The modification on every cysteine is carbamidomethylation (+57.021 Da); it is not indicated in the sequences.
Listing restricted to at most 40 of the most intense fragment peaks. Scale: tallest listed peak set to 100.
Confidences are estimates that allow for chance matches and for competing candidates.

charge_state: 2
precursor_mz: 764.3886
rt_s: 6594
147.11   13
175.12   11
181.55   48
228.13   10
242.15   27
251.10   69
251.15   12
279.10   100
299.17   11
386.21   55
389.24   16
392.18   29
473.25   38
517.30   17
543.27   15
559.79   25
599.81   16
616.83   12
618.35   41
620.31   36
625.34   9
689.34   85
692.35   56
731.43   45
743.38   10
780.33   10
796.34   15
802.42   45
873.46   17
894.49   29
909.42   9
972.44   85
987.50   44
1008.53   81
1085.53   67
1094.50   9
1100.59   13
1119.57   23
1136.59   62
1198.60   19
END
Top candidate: DYIQNYLTQLEK, almost certain, 99%
Mods: none; Formula: C69H106N16O23; Precursor error: +0.6 ppm; Explained intensity: 46%; Backbone bonds with an ion: 9 of 11; From protein: E3 ubiquitin-protein ligase RNF213 (Rnf213, E9Q555); Taxon: Mus musculus; Observed mass: 1526.763 Da
Annotated peaks: 279.10: b2, 1008.53: y8, 251.10: a2, 1136.59: y9, 731.43: y6, 618.35: y5, 894.49: y7, 392.18: b3, 242.15: int(IQ), 559.79: y9-18^2+, 1119.57: y9-17, 517.30: y4, 389.24: y3, 147.11: y1, 616.83: y10-17^2+, 780.33: b6-17, 625.34: y10^2+

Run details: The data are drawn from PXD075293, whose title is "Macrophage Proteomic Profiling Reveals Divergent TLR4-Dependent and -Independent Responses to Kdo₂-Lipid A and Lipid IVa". This sample is of Mus musculus origin. Immortalized mouse bone-marrow-derived macrophages were stimulated with hexa-acylated Kdo2-lipid A or tetra-acylated lipid IVa extracellularly, by transfection, or by Pam3CSK4 priming followed by transfection (non-canonical inflammasome stimulation), and profiled by label-free proteomics. These runs are a pilot comparing acyloxyacyl hydrolase (AOAH) knockout and wild-type macrophages under double stimulation with Kdo2-lipid A. Experimental condition: strain: immortalized bone-marrow-derived macrophages (iBMDM); material: cells; genotype: wild type; treatment: Pam3CSK4 priming then transfected Kdo2-lipid A (double stimulation); time: 6 h priming then 24 h transfection. The sample was digested using trypsin. The fragmentation method was HCD, and the measurements were made on LTQ Orbitrap Elite.